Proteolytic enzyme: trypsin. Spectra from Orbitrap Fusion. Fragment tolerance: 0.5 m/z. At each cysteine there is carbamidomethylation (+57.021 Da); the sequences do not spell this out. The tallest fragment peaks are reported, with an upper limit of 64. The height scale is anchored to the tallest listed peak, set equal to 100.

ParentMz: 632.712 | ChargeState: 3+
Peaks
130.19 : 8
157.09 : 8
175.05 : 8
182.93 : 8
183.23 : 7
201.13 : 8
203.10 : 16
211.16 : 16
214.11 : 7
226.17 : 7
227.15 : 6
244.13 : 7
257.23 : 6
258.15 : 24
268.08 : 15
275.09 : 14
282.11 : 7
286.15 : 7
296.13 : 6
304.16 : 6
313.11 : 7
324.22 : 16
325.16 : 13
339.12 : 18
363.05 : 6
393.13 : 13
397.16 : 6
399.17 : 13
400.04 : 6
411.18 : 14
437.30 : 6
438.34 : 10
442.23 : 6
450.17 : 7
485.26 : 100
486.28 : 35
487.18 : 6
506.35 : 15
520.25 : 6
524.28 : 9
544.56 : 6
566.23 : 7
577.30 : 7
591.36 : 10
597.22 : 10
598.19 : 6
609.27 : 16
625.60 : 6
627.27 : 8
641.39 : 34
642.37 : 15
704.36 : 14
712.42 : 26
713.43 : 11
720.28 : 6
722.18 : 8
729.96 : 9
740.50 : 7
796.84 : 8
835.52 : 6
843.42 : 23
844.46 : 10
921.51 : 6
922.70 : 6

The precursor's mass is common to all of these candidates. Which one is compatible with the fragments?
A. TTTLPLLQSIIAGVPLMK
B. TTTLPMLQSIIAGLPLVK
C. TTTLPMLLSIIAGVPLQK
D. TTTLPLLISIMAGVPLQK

D fits best. Matched b and y ions stand at 5 for A, 4 for B, 8 for C and 10 for D.

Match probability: 0.99
Labelled peaks: 485.26 [y4] | 486.28 [y4 iso1] | 641.39 [y6] | 712.42 [y7] | 258.15 [y2-17] | 843.42 [y8] | 203.10 [b2] | 609.27 [b6-18] | 642.37 [y6 iso1] | 275.09 [y2] | 399.17 [b4-18] | 713.43 [y7 iso1] | 844.46 [y8 iso1] | 175.05 [a2] | 627.27 [b6] | 286.15 [b3-18] | 835.52 [b8-18] | 257.23 [y2-18] | 304.16 [b3]